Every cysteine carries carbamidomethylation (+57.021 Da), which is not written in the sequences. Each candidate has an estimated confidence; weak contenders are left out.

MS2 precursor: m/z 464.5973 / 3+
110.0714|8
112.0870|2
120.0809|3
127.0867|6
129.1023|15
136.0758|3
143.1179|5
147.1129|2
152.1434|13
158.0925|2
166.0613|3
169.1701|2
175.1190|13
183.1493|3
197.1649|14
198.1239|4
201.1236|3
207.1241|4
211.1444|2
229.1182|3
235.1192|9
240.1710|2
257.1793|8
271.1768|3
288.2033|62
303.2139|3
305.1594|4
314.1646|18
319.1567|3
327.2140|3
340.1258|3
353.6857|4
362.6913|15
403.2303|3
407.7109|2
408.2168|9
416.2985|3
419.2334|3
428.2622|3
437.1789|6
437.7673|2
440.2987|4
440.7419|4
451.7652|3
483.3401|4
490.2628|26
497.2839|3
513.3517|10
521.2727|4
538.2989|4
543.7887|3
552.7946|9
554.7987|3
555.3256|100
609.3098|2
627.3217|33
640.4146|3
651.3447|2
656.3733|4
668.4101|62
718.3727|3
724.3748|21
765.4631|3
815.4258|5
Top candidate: unidentified
Neutral mass: 1390.770 Da

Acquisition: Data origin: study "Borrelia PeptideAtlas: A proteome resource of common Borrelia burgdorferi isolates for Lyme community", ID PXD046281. Sample from Borreliella burgdorferi. Sample details: run type: fraction series; strain: B31-5A4; extract: total proteome, high pH reversed-phase fractionation; fraction: fraction 4.